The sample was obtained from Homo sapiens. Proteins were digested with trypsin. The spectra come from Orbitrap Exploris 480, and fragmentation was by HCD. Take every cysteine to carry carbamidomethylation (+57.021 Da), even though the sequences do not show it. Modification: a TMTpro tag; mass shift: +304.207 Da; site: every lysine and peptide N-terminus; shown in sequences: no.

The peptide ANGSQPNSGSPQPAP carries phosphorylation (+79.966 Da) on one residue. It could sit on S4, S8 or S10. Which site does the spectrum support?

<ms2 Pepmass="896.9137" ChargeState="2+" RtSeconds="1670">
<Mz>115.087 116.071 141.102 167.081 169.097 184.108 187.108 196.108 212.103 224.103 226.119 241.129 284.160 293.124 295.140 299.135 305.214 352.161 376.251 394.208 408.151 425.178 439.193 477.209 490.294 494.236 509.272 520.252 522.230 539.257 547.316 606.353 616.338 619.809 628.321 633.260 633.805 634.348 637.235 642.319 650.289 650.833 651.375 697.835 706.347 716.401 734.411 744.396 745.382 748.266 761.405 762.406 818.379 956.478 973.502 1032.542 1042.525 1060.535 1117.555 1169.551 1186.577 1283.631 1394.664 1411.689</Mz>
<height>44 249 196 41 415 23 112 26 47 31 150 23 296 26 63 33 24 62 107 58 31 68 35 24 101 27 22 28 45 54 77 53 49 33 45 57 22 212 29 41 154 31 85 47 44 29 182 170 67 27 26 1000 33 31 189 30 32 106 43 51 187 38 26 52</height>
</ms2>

The modified site is S10, giving ANGSQPNSGS(+79.97)PQPAP. The observation of b(8) at 1060.535 and b(9) at 1117.555 is consistent with S10 and inconsistent with S8. Take b(4) at 634.348, b(5) at 762.406 and b(7) at 973.502: this evidence fits S10 and not S4.

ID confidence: 0.99
Annotated peaks:
y(1) 116.071
y(2)-H2O 169.097
internal PN-CO 184.108
y(2) 187.108
internal PN 212.103
internal QP 226.119
y(3) 284.160
internal PNS 299.135
intact tag 305.214
b(1) 376.251
y(4)-H2O 394.208
b(2) 490.294
y(5) 509.272
b(3) 547.316
a(4) 606.353
b(4)-H2O 616.338
b(4) 634.348
a(5) 734.411
b(5)-H2O 744.396
b(5)-NH3 745.382
b(5) 762.406
b(7)-NH3 956.478
b(7) 973.502
a(8) 1032.542
b(8)-H2O 1042.525
b(8) 1060.535
b(9) 1117.555
b(10)-H3PO4 1186.577
b(11)-H3PO4 1283.631
b(12)-H3PO4 1411.689